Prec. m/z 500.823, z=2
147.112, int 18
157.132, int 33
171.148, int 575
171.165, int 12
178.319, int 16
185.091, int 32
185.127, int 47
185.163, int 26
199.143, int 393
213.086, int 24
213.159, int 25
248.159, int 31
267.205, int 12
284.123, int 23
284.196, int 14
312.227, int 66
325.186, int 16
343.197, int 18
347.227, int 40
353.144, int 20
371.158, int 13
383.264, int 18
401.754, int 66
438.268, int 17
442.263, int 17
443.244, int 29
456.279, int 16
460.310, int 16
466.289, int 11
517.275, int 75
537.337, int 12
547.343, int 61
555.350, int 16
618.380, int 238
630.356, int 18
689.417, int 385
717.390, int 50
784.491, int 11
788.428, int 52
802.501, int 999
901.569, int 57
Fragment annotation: 147.112 = y1, 157.132 = int(LA-CO), 171.148 = a2, 185.127 = int(LA), 185.163 = int(VL-CO), 199.143 = b2, 213.159 = int(VL), 248.159 = y2, 284.196 = int(VLA), 312.227 = b3, 343.197 = int(LAAS), 347.227 = y3, 383.264 = b4, 401.754 = y8++, 460.310 = y4, 547.343 = y5, 618.380 = y6, 689.417 = y7, 784.491 = y8-H2O, 802.501 = y8, 901.569 = y9
Proposed peptide: VVLAASIVTK (0.99)
Elemental formula: C46H85N11O13
Calculated mass: 999.6328 Da
Matched intensity: 87%
Backbone bonds with an ion: 9 of 9
Residues whose order the peaks leave open: none

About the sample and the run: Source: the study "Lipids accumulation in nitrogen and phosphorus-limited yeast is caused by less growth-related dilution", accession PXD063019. Species listed for the study: Yarrowia lipolytica and Rhodotorula toruloides. Recorded for this sample: strain: IFO0880; material: cells; method: label-free data-dependent acquisition, Orbitrap Fusion Lumos. Enzyme used for proteolysis: trypsin. Fragmentation = HCD.